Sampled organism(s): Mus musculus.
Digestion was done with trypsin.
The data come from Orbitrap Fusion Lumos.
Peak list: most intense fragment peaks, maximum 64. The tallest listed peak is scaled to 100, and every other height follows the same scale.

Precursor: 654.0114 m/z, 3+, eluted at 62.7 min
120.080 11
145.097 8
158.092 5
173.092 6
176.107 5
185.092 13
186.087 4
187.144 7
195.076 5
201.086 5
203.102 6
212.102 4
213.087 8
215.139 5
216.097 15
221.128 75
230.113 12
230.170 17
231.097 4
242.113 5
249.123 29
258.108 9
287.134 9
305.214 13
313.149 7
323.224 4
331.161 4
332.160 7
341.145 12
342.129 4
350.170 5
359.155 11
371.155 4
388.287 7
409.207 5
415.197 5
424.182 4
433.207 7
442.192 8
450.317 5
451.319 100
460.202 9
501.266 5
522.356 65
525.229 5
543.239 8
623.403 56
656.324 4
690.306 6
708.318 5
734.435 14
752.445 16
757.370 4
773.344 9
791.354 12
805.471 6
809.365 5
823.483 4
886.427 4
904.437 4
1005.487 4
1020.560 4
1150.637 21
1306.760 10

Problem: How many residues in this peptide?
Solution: Number of residues: 15.

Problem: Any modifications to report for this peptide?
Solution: Yes, it carries a TMTpro tag on K15.

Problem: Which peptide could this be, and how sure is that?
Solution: TFTTQETITNAETAK(tmtpro), probability 0.99

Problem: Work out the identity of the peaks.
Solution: 451.319 is y1 | 522.356 is y2 | 623.403 is y3 | 752.445 is y4 | 823.483 is y5 | 249.123 is b2 | 350.170 is b3 | 708.318 is b6 | 809.365 is b7 | 734.435 is y4-H2O | 805.471 is y5-H2O | 1020.560 is y7-H2O | 332.160 is b3-H2O | 433.207 is b4-H2O | 690.306 is b6-H2O | 791.354 is b7-H2O | 904.437 is b8-H2O | 1005.487 is b9-H2O | 221.128 is a2 | 145.097 is int TA-CO | 158.092 is int NA-CO | 173.092 is int TA | 185.092 is int TT-H2O | 186.087 is int NA | 187.144 is int TI-CO | 201.086 is int AE | 203.102 is int TT | 212.102 is int TQ-H2O | 213.087 is int ET-H2O | 215.139 is int TI | 216.097 is int TN | 230.113 is int TQ | 231.097 is int ET | 258.108 is int QE | 287.134 is int TNA | 313.149 is int TTQ-H2O | 331.161 is int TTQ | 341.145 is int TQE-H2O | 359.155 is int TQE | 460.202 is int TTQE | 120.080 is immonium F | 305.214 is tag ion

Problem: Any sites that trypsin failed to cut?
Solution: Missed cleavages: none.

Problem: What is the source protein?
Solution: Glucose-6-phosphate isomerase (Gpi, P06745), residues 212 to 226; the same sequence is also encoded elsewhere (other genes: 1).

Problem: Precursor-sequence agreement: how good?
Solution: Error in ppm: +0.1 (calculated m/z 654.0113).

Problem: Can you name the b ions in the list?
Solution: b2, b3, b6 and b7.